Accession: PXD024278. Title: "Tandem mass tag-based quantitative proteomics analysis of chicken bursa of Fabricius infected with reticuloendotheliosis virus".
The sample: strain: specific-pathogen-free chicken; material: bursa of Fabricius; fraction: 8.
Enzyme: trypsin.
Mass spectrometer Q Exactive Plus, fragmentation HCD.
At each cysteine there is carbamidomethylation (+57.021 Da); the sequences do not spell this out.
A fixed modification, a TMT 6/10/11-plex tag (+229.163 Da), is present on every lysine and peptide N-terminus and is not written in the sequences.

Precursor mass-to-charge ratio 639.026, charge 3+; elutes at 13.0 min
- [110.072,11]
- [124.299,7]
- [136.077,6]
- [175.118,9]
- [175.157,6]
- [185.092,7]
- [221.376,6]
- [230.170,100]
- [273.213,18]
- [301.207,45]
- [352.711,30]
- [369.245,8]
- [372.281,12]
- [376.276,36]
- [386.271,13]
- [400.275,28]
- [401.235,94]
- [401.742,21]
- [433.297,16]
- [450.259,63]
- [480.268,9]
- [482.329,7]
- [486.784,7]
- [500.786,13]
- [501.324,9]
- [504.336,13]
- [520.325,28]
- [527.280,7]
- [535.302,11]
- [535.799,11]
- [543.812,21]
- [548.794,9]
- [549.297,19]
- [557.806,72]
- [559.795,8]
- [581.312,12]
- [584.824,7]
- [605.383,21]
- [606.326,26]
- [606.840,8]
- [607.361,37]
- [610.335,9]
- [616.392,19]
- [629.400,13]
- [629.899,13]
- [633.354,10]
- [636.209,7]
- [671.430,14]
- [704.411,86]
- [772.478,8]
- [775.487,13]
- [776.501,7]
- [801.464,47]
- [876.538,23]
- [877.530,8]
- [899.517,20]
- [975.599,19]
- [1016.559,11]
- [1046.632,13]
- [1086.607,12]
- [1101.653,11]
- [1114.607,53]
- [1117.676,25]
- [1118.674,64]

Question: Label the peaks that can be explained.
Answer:
int(PS) 185.092
cleaved tag 230.170
y5++ 352.711
y1 376.276
b1 386.271
y6++ 401.235
y2 433.297
b6++ 450.259
b2-NH3 482.329
b7++ 500.786
y3 520.325
b8-H2O++ 548.794
b8-NH3++ 549.297
b8++ 557.806
b9++ 606.326
y4 607.361
precursor-NH3+++ 633.354
y5 704.411
y6 801.464
b6 899.517
y8 1016.559
a8 1086.607
b8 1114.607

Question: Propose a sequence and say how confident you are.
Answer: RIPSTDTNPPSSGK
Chance of being right: 0.99

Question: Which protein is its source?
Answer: RAB22A, member RAS onco family (RAB22A, A0A8V0YRV3), residues 182 to 195.

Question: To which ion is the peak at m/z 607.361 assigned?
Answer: The ion y4 accounts for m/z 607.361: the last 4 residues (SSGK), charge 1+.